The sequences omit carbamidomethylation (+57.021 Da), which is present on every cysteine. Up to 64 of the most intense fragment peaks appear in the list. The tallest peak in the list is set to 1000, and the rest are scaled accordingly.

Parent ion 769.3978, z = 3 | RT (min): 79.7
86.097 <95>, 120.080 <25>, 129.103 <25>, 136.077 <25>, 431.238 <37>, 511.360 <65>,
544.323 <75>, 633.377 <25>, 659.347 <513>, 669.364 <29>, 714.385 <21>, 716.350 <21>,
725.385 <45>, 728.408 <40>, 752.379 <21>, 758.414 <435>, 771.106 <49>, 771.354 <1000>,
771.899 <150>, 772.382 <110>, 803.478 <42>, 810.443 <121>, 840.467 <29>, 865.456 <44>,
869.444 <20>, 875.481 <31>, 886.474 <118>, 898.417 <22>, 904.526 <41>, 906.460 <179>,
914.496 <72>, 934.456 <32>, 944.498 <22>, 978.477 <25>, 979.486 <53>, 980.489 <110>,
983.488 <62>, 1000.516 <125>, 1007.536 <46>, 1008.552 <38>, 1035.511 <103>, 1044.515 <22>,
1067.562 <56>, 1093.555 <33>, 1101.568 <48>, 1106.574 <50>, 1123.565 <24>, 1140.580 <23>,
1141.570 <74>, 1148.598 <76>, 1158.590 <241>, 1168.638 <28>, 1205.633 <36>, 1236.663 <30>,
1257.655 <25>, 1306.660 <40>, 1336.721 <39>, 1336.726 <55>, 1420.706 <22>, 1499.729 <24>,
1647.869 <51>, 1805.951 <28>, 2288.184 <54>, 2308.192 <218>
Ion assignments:
m/z 86.097: imm. L/I
m/z 120.080: imm. F
m/z 431.238: y4
m/z 511.360: b5
m/z 544.323: y5
m/z 659.347: y6
m/z 716.350: y13++
m/z 728.408: b7
m/z 758.414: y7
m/z 869.444: y8-NH3
m/z 875.481: b8
m/z 886.474: y8
m/z 898.417: y16++
m/z 983.488: y9-NH3
m/z 1000.516: y9
m/z 1035.511: b9
m/z 1101.568: y10
m/z 1140.580: y11-H2O
m/z 1141.570: y11-NH3
m/z 1148.598: b10
m/z 1158.590: y11
m/z 1205.633: b11
m/z 1306.660: b12
m/z 1420.706: b13
Call: KLVAVGCFCIGTNQVDLNAAR [secure]
Elemental formula: C98H164N30O30S2
Calculated mass: 2305.1671 Da
Intensity explained: 43%
Cleavages seen: 12 of 20
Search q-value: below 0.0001
Neutral mass: 2305.172 Da

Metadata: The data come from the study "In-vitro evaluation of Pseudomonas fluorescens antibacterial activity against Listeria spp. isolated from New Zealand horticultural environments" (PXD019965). The specimen is from Pseudomonas fluorescens. Sample conditions: material: cells; medium: BHI broth; time: 24 h growth; extract: whole-cell lysate, tryptic digest. Proteins were digested with trypsin. Spectrometer: TripleTOF 6600.